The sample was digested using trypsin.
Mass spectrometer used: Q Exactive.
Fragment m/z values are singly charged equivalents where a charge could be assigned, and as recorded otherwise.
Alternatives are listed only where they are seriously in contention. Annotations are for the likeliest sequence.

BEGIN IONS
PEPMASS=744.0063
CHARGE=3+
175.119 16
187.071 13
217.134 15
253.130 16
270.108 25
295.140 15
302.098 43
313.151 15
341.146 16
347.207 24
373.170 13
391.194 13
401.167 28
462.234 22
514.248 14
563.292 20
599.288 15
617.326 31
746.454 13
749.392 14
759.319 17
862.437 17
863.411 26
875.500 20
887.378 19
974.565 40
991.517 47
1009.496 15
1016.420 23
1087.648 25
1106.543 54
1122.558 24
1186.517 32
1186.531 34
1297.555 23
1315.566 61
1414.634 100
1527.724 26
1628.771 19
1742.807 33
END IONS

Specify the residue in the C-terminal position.
Arginine, R.

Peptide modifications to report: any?
Yes - carbamidomethylation on C15.

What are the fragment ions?
y1 at 175.119, b2 at 187.071, b3-H2O at 270.108, b4-H2O at 341.146, y3 at 391.194, y4 at 462.234, y5 at 599.288, y6 at 759.319, y7 at 887.378, y8 at 1016.420, y10 at 1186.531, y11-H2O at 1297.555, y11 at 1315.566, y12 at 1414.634, y13 at 1527.724, y14 at 1628.771, y15 at 1742.807

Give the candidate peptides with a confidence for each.
EGTAENTIVEGLEQC[+57.0215]HATDR - 0.99